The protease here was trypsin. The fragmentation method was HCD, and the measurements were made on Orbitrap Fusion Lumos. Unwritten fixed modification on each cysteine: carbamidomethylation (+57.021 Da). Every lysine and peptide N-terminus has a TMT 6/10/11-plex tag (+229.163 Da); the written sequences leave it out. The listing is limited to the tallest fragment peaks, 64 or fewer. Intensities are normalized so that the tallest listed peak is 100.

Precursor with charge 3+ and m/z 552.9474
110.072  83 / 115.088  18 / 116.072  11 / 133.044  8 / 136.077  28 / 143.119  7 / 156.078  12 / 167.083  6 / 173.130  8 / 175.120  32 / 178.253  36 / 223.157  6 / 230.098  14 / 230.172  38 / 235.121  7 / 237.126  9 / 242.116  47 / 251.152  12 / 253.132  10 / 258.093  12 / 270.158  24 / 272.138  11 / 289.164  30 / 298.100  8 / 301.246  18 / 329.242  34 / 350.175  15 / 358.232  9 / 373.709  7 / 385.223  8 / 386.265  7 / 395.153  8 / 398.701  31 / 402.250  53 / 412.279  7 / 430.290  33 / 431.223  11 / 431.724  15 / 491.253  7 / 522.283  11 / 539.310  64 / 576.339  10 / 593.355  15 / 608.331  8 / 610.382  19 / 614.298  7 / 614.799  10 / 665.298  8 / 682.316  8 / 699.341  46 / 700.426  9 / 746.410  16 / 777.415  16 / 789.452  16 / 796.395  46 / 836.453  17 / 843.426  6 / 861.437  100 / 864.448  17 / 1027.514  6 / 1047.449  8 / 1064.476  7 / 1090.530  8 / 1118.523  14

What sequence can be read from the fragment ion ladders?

The uncharged mass of the precursor at m/z 552.9474 (3+) is 1655.820 Da.

y-ion ladder, read starting at the C-terminus, from H2O plus a proton (19.018):
y1 175.120: +156.102 = R
y2 289.164: +114.044 = N
y3 402.250: +113.086 = L/I
y4 539.310: +137.060 = H
y5 699.341: +160.031 = C(+57.02)
y6 796.395: +97.054 = P
y8 1064.476: +268.081 = a gap that may be H + M (this step gives no order)
Delta mass, final y ion to intact peptide (MH+): 592.35 = a gap, not read here

b ions, from the N-terminus, starting at a proton (1.007):
b1 329.242: +328.235 = V with the terminal +229.16
b2 430.290: +101.048 = T
b3 593.355: +163.065 = Y
b4 746.410: +153.055 = H(+15.99)
b5 861.437: +115.027 = D
b7 1118.523: +257.086 = a gap that may be C(+57.02) + P, or E + Q (this step gives no order)

The peptide VTYH[Oxidation]DPCHLNR is the match, with a theoretical mass of 1655.804 Da. Telling L from I takes more than these masses.

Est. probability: 90%
Assigned peaks: 110.072 immonium H; 133.044 immonium C(cam); 136.077 immonium Y; 175.120 y1; 223.157 int. HL-CO; 230.098 int. PC-CO; 230.172 whole tag; 251.152 int. HL; 258.093 int. PC; 270.158 y4++; 272.138 y2-NH3; 289.164 y2; 298.100 int. CH; 301.246 a1; 329.242 b1; 350.175 y5++; 373.709 b4++; 385.223 y3-NH3; 395.153 int. PCH; 398.701 y6++; 402.250 y3; 412.279 b2-H2O; 430.290 b2; 431.223 b5++; 522.283 y4-NH3; 539.310 y4; 593.355 b3; 682.316 y5-NH3; 699.341 y5; 746.410 b4; 796.395 y6; 843.426 b5-H2O; 861.437 b5; 1047.449 y8-NH3; 1064.476 y8; 1090.530 a7; 1118.523 b7